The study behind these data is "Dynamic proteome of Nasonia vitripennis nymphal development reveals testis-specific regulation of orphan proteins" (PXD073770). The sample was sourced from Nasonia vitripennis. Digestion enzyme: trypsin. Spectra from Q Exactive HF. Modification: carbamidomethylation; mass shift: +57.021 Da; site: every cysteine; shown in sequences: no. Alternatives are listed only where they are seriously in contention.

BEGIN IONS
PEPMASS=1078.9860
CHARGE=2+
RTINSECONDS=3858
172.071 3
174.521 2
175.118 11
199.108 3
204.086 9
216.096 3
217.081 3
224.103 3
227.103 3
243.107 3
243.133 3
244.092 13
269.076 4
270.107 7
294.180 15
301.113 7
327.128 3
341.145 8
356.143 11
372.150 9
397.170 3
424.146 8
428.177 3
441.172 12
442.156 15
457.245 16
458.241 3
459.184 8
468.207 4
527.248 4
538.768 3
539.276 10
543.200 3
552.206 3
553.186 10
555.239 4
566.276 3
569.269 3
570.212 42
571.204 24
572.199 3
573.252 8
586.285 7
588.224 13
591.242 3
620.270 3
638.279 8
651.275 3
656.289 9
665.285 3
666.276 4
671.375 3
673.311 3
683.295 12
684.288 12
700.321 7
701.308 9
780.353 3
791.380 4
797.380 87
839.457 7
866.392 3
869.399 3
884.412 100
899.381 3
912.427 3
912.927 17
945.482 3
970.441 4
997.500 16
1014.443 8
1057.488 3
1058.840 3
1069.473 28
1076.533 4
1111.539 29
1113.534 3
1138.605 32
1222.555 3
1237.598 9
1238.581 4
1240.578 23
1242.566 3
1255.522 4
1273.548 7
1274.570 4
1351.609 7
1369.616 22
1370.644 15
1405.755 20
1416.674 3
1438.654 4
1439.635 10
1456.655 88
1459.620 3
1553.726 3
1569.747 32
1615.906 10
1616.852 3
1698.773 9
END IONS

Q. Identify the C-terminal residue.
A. K (lysine).

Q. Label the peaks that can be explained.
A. {"294.180": "y2", "457.245": "y3", "586.285": "y4", "700.321": "y5", "797.380": "y6", "884.412": "y7", "997.500": "y8", "1111.539": "y9", "1240.578": "y10", "1369.616": "y11", "1456.655": "y12", "1569.747": "y13", "1698.773": "y14", "217.081": "b2", "459.184": "b5", "588.224": "b6", "701.308": "b7", "1273.548": "b12", "780.353": "y6-NH3", "866.392": "y7-H2O", "1222.555": "y10-H2O", "1351.609": "y11-H2O", "1438.654": "y12-H2O", "270.107": "b3-H2O", "327.128": "b4-H2O", "441.172": "b5-H2O", "442.156": "b5-NH3", "570.212": "b6-H2O", "571.204": "b6-NH3", "683.295": "b7-H2O", "684.288": "b7-NH3", "899.381": "b9-H2O", "1439.635": "b14-H2O", "673.311": "a7", "172.071": "internal-GN", "216.096": "internal-SAG", "243.107": "internal-AGN", "243.133": "internal-EI", "244.092": "internal-NE", "301.113": "internal-GNE", "341.145": "internal-PNE", "372.150": "internal-AGNE", "428.177": "internal-SPNE", "651.275": "internal-PNEYF"}

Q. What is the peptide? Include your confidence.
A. ESAGNEISEENISPNEYFK
Match probability: 0.99

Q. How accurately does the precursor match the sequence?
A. Computed m/z 1078.9846, giving +1.3 ppm error.

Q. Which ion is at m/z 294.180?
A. Identity of m/z 294.180: y2 - the last 2 residues (FK), charge 1+.